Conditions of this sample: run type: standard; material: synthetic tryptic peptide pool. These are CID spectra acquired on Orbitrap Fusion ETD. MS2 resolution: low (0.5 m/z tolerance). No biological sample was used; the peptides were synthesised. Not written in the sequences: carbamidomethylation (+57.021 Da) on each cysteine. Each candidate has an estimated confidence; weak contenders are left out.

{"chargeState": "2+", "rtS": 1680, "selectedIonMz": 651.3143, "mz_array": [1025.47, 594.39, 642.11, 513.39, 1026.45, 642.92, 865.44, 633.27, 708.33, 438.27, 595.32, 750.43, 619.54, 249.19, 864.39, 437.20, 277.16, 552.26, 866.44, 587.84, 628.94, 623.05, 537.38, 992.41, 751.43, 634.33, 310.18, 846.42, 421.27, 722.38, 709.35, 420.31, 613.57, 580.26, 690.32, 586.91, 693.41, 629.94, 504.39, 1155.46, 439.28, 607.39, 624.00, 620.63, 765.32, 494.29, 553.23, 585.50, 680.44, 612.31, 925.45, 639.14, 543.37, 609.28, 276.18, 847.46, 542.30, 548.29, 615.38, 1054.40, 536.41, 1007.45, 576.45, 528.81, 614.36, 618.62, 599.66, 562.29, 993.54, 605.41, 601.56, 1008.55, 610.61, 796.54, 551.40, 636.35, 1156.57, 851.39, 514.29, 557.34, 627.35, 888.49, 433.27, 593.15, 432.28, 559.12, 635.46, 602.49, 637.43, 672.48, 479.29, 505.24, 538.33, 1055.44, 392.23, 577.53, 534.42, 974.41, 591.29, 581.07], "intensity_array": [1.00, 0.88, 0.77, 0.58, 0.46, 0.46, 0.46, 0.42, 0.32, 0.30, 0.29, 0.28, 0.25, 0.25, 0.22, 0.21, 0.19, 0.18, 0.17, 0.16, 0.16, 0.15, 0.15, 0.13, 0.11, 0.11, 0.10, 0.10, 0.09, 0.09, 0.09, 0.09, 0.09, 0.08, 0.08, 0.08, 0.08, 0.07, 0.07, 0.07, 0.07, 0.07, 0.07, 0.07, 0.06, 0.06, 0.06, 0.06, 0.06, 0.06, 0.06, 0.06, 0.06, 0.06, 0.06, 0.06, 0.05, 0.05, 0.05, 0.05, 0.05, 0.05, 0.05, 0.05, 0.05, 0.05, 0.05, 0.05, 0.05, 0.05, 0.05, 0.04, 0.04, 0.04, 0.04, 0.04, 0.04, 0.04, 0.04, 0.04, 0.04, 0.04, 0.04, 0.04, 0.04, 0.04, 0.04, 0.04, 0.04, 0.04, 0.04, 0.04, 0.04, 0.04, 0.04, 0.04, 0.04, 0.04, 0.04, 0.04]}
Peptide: LYCDGVGVQYK
Confidence: firm
Theoretical neutral mass: 1300.6122 Da
Precursor error: +1.4 ppm
Explained intensity: 64%
Bonds covered: 9 of 10
Order taken from the database: L1-Y2
What each peak is:
  249.19 a2
  277.16 b2
  310.18 y2
  420.31 y3-H2O
  421.27 y3-NH3
  437.20 b3
  438.27 y3
  439.28 y3 iso1
  513.39 y9^2
  537.38 y4
  538.33 y4 iso1
  552.26 b4
  553.23 b4 iso1
  591.29 b5-H2O
  594.39 y5
  595.32 y5 iso1
  609.28 b5
  642.11 parent-H2O^2
  690.32 b6-H2O
  693.41 y6
  708.33 b6
  709.35 b6 iso1
  750.43 y7
  751.43 y7 iso1
  765.32 b7
  846.42 b8-H2O
  864.39 b8
  865.44 y8
  866.44 y8 iso1
  974.41 b9-H2O
  992.41 b9
  993.54 b9 iso1
  1007.45 y9-H2O
  1025.47 y9
  1026.45 y9 iso1
  1155.46 b10
  1156.57 b10 iso1